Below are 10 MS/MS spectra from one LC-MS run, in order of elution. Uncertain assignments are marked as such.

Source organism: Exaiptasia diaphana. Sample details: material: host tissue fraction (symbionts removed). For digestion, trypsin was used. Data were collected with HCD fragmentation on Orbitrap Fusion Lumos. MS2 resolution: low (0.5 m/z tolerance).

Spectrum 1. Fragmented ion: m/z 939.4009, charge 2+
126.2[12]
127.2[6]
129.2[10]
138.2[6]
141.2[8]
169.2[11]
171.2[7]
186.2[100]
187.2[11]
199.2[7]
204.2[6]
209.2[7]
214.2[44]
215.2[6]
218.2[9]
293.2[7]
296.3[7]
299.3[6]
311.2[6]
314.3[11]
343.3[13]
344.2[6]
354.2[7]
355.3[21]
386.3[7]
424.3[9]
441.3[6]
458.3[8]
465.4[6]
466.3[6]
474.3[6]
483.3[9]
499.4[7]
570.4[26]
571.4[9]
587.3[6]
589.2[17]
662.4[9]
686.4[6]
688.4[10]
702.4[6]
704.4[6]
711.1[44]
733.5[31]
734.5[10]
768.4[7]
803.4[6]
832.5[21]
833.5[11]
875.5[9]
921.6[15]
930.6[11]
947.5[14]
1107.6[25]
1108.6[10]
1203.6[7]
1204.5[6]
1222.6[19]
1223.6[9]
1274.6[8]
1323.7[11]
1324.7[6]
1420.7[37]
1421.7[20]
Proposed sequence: NVEDPTDC(cam)DVYSQHAK
Estimated confidence: 99%
Precursor error: -1.3 ppm
Share of listed intensity explained: 67%
Stretches of unproven order: N1-V2, A15-K16
Peaks accounted for: 186.2 -> a2, 711.1 -> y12 2+, 214.2 -> b2, 1420.7 -> y12, 733.5 -> y6, 570.4 -> y5, 1107.6 -> y9, 355.3 -> y3, 832.5 -> y7, 1421.7 -> y12 isotope, 1222.6 -> y10, 947.5 -> y8, 343.3 -> b3, 1323.7 -> y11, 930.6 -> p-H2O 2+, 833.5 -> y7 isotope, 129.2 -> y1-H2O, 1108.6 -> y9 isotope, 734.5 -> y6 isotope, 1223.6 -> y10 isotope, 571.4 -> y5 isotope, 662.4 -> y11 2+, 483.3 -> y4, 218.2 -> y2, 458.3 -> b4, 768.4 -> y13 2+, 1324.7 -> y11 isotope, 474.3 -> y8 2+, 441.3 -> b4-NH3

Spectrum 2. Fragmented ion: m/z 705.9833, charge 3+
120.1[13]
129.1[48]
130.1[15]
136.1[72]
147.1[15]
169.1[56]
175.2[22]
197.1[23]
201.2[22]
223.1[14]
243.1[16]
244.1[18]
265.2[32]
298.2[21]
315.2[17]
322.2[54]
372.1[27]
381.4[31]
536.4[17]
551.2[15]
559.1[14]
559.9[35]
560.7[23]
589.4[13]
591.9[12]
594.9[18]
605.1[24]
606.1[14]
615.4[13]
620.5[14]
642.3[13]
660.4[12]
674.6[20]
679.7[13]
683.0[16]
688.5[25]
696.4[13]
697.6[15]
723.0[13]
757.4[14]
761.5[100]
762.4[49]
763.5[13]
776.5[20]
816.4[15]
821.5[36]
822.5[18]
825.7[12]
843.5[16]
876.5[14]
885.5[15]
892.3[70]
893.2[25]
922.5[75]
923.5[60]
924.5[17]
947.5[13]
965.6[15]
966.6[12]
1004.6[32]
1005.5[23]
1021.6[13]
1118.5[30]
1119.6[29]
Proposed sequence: YSSSPYNQNAGADPQVDFR
Estimated confidence: 90%
Precursor error: -0.6 ppm
Share of listed intensity explained: 28%
Stretches of unproven order: Y1-A10, P14-Q15, V16-D17
Peaks accounted for: 761.5 -> y6, 136.1 -> immonium Y, 322.2 -> y2, 762.4 -> y6 isotope, 1004.6 -> y9, 381.4 -> y6 2+, 1005.5 -> y9 isotope, 175.2 -> y1, 536.4 -> y4, 223.1 -> a2, 876.5 -> y7, 120.1 -> immonium F, 947.5 -> y8

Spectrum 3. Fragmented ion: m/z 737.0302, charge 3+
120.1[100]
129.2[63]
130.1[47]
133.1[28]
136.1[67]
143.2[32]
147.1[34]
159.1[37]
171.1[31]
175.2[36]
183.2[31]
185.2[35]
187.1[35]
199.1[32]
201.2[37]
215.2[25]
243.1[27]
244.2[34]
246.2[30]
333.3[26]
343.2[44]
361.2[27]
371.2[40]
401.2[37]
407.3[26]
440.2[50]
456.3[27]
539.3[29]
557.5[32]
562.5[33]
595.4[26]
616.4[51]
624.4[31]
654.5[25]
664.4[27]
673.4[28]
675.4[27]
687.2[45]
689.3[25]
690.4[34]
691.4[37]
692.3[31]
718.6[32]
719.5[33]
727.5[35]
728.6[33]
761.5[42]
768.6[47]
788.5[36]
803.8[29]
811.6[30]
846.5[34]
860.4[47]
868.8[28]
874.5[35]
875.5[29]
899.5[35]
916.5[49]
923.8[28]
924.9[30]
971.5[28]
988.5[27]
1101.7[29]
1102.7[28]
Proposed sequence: EAC(cam)LEAYTGIIQGLKGDNEK
Estimated confidence: 99%
Precursor error: -2.0 ppm
Share of listed intensity explained: 30%
Stretches of unproven order: E1-A2, E5-A6, T8-I10, G13-L14, G16-E19
Peaks accounted for: 136.1 -> immonium Y, 129.2 -> y1-H2O, 860.4 -> y8, 768.6 -> y14 2+, 687.2 -> y13 2+, 201.2 -> b2, 147.1 -> y1, 690.4 -> y6, 562.5 -> y5, 924.9 -> y17 2+, 803.8 -> y15 2+ or y7, 1101.7 -> y10, 673.4 -> y6-NH3, 971.5 -> y9-NH3, 868.8 -> y16 2+, 988.5 -> y9, 675.4 -> b12 2+, 361.2 -> b3, 333.3 -> a3

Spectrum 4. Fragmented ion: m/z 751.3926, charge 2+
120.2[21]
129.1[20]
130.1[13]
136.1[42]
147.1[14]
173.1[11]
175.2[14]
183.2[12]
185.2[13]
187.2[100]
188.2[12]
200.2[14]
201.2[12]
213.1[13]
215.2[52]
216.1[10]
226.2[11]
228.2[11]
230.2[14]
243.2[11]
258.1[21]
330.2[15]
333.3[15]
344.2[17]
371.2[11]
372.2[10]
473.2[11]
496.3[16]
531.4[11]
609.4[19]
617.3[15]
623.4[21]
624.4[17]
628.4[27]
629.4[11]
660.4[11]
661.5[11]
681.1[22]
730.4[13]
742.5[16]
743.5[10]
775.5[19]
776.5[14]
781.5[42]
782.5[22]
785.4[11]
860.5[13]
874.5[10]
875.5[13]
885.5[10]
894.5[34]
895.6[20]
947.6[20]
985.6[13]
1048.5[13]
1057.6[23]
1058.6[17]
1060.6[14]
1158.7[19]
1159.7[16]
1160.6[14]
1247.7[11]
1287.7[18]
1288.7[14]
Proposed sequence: TLETYLGDLYSVK
Estimated confidence: 99%
Precursor error: -0.4 ppm
Share of listed intensity explained: 49%
Stretches of unproven order: T1-L2, G7-D8, S11-V12
Peaks accounted for: 187.2 -> a2, 215.2 -> b2, 136.1 -> immonium Y, 781.5 -> y7, 894.5 -> y8, 1057.6 -> y9, 782.5 -> y7 isotope, 895.6 -> y8 isotope, 129.1 -> y1-H2O, 1158.7 -> y10, 609.4 -> y5, 1287.7 -> y11, 1058.6 -> y9 isotope, 344.2 -> b3, 1159.7 -> y10 isotope, 742.5 -> p-H2O 2+, 496.3 -> y4, 333.3 -> y3, 147.1 -> y1, 1288.7 -> y11 isotope, 875.5 -> b8-H2O, 228.2 -> y2-H2O

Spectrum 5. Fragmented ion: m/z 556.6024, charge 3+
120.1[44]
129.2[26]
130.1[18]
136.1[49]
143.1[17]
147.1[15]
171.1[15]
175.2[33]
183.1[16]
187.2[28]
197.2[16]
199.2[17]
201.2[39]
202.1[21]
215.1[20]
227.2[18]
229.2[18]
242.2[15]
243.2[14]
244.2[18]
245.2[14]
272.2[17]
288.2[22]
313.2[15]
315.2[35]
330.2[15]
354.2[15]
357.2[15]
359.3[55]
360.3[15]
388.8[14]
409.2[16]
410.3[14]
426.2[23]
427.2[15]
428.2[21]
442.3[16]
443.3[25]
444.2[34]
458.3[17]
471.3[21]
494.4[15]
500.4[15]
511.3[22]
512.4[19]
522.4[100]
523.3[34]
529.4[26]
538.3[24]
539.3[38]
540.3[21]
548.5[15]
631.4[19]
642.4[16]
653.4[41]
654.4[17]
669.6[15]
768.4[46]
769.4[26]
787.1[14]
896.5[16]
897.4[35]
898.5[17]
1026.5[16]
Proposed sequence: LTLDQAEEDMYALR
Estimated confidence: 99%
Precursor error: -1.1 ppm
Share of listed intensity explained: 41%
Stretches of unproven order: L1-T2, L3-D4, Q5-A6
Peaks accounted for: 522.4 -> y4, 359.3 -> y3, 136.1 -> immonium Y, 768.4 -> y6, 653.4 -> y5, 897.4 -> y7, 523.3 -> y4 isotope, 175.2 -> y1, 187.2 -> a2, 769.4 -> y6 isotope, 443.3 -> b4, 288.2 -> y2, 215.1 -> b2, 654.4 -> y5 isotope, 898.5 -> y7 isotope, 642.4 -> b6, 1026.5 -> y8, 197.2 -> b2-H2O, 360.3 -> y3 isotope

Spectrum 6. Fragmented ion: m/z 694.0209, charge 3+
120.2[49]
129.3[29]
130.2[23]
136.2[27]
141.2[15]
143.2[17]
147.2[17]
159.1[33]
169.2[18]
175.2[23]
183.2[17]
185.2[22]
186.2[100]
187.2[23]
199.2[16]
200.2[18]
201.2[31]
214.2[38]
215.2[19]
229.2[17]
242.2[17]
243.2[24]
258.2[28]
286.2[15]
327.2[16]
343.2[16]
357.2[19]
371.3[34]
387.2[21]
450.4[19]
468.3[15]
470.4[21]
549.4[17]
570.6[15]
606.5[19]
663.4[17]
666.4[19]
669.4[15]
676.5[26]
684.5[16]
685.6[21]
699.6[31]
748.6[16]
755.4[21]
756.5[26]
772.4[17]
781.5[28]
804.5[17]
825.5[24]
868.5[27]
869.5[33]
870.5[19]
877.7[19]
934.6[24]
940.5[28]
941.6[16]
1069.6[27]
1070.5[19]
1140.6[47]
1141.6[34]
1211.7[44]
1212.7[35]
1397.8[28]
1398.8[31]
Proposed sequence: NVLEQVWAAEDFEVFKR
Estimated confidence: 99%
Precursor error: -0.8 ppm
Share of listed intensity explained: 48%
Stretches of unproven order: N1-V2, E4-V6, E10-D11, F12-E13, F15-K16
Peaks accounted for: 186.2 -> a2, 120.2 -> immonium F, 1140.6 -> y9 or b10, 1211.7 -> y10, 214.2 -> b2, 1212.7 -> y10 isotope, 159.1 -> immonium W, 869.5 -> b7, 699.6 -> y11 2+, 940.5 -> y7 or b8, 1397.8 -> y11, 1069.6 -> y8, 868.5 -> y14-H2O 2+, 825.5 -> y6, 175.2 -> y1, 666.4 -> b6-NH3, 450.4 -> y3, 877.7 -> y14 2+, 1070.5 -> y8 isotope, 357.2 -> y8 3+, 870.5 -> b7 isotope, 606.5 -> y10 2+, 549.4 -> y4, 327.2 -> b3, 286.2 -> y2-NH3

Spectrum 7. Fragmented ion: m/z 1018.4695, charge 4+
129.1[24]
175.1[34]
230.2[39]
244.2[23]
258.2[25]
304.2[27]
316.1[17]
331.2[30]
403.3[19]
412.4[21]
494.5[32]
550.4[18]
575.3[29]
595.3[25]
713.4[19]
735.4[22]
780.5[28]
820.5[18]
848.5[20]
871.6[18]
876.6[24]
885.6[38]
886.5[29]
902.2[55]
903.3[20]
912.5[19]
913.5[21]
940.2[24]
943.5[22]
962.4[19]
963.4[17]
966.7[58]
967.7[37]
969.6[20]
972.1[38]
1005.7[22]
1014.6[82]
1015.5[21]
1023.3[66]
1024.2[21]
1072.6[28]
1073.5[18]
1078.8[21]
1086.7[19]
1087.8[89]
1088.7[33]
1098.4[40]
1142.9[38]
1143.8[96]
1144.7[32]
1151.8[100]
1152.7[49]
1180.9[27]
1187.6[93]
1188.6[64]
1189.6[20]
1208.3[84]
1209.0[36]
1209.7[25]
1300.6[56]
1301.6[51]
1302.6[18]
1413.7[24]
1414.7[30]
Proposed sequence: ADEAQQHYDEINNKLQELENELEEAEARADAAEER
Estimated confidence: 99%
Precursor error: +2.8 ppm
Share of listed intensity explained: 46%
Stretches of unproven order: A1-E3, A4-Q5, H7-Y8, D9-E10, N20-D30, A31-E33
Peaks accounted for: 1151.8 -> y20 2+, 1143.8 -> y29 3+, 1187.6 -> b10, 1087.8 -> y19 2+, 1208.3 -> y21 2+, 1023.3 -> y18 2+, 966.7 -> y17 2+, 1300.6 -> b11, 902.2 -> y16 2+, 1301.6 -> b11 isotope, 885.6 -> b15 2+, 175.1 -> y1, 1414.7 -> b12, 575.3 -> y5, 780.5 -> y14 2+ or b7, 304.2 -> y2, 258.2 -> b5 2+, 943.5 -> b8, 848.5 -> y22 3+, 962.4 -> y25 3+, 316.1 -> b3

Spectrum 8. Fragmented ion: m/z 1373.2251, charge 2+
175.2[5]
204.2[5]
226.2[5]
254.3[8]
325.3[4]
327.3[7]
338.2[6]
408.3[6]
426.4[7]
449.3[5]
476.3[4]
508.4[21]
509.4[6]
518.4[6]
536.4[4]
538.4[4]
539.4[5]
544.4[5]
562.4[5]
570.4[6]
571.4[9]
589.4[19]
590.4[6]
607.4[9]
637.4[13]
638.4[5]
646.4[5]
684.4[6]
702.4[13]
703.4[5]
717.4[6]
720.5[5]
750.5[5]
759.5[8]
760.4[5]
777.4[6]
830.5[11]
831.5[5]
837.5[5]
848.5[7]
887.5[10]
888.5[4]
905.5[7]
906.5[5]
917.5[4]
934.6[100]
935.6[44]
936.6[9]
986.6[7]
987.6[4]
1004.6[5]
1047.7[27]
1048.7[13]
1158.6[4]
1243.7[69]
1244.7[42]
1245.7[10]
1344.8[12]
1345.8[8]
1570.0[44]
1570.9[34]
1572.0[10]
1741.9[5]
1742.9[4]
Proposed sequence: GTIYTALGAGVGDPQTPVLPSIEGIYR
Estimated confidence: 99%
Precursor error: -1.0 ppm
Share of listed intensity explained: 81%
Stretches of unproven order: G1-T5, G12-D13, P14-Q15, P17-V18, G24-I25
Peaks accounted for: 934.6 -> y8, 1243.7 -> y11, 935.6 -> y8 isotope, 1570.0 -> y14, 1244.7 -> y11 isotope, 1570.9 -> y14 isotope, 1047.7 -> y9, 508.4 -> y4, 589.4 -> b6-H2O, 1048.7 -> y9 isotope, 637.4 -> y5, 702.4 -> b7-H2O, 1344.8 -> y12, 830.5 -> b9-H2O, 887.5 -> b10-H2O, 607.4 -> b6, 254.3 -> b3-H2O, 759.5 -> b8-H2O, 1345.8 -> y12 isotope, 905.5 -> b10, 848.5 -> b9, 986.6 -> b11-H2O, 509.4 -> y4 isotope, 338.2 -> y2, 518.4 -> b5-H2O, 777.4 -> b8, 175.2 -> y1, 750.5 -> y6, 720.5 -> b7, 906.5 -> b10 isotope, 1741.9 -> y16, 1004.6 -> b11, 837.5 -> y7, 760.4 -> b8-H2O isotope, 638.4 -> y5 isotope, 1158.6 -> b13-H2O, 536.4 -> b5, 917.5 -> y8-NH3, 1742.9 -> y16 isotope, 987.6 -> b11-H2O isotope

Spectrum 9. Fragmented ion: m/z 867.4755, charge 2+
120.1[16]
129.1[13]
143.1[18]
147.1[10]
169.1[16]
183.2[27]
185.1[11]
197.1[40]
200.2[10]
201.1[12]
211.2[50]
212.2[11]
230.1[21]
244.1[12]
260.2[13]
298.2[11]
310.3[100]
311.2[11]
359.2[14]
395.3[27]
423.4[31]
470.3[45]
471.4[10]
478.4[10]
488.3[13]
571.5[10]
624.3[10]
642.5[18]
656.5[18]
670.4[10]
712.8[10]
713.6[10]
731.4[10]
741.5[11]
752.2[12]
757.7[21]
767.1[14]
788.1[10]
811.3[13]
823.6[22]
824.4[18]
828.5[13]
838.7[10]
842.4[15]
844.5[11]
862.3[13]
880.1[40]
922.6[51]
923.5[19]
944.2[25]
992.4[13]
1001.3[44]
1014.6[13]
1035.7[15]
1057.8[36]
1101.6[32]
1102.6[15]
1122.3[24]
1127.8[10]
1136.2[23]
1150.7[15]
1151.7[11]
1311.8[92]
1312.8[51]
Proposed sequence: KDYKEDPKPPILYK
Estimated confidence: 55%
Peaks accounted for: 310.3 -> y2, 1311.8 -> b11, 1312.8 -> b11 isotope, 1101.6 -> b9, 423.4 -> y3, 1102.6 -> b9 isotope, 129.1 -> y1-H2O, 244.1 -> b2, 147.1 -> y1, 478.4 -> y8 2+

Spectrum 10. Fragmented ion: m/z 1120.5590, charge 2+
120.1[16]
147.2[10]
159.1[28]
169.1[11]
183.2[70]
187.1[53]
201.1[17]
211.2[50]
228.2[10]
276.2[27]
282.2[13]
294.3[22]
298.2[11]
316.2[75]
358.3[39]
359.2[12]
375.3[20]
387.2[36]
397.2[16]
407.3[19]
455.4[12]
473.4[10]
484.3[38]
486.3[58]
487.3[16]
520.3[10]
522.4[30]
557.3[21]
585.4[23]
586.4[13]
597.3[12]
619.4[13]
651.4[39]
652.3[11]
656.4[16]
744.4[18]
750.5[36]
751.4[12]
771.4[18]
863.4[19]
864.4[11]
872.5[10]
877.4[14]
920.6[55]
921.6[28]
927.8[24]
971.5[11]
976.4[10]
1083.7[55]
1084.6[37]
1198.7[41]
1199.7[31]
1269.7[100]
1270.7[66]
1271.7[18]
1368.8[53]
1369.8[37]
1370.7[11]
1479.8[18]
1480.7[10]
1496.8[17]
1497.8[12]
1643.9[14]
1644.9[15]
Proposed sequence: DAEAPIFQVADYGLVEDLFK
Estimated confidence: 99%
Precursor error: -0.6 ppm
Share of listed intensity explained: 70%
Stretches of unproven order: D1-A2
Peaks accounted for: 1269.7 -> y11, 316.2 -> b3, 1270.7 -> y11 isotope, 920.6 -> y8, 1083.7 -> y9, 1368.8 -> y12, 187.1 -> b2, 1198.7 -> y10, 651.4 -> y5, 484.3 -> b5, 1369.8 -> y12 isotope, 1084.6 -> y9 isotope, 750.5 -> y6, 387.2 -> b4, 1199.7 -> y10 isotope, 522.4 -> y4, 159.1 -> a2, 921.6 -> y8 isotope, 276.2 -> y2-H2O, 927.8 -> y16 2+, 294.3 -> y2, 407.3 -> y3, 863.4 -> y7, 744.4 -> b7, 1479.8 -> y13-NH3, 1496.8 -> y13, 120.1 -> immonium F, 1644.9 -> y14 isotope, 1643.9 -> y14, 597.3 -> b6, 751.4 -> y6 isotope, 1497.8 -> y13 isotope, 169.1 -> b2-H2O, 971.5 -> b9, 652.3 -> y5 isotope, 298.2 -> b3-H2O, 864.4 -> y7 isotope, 872.5 -> b8, 147.2 -> y1, 1480.7 -> y13-NH3 isotope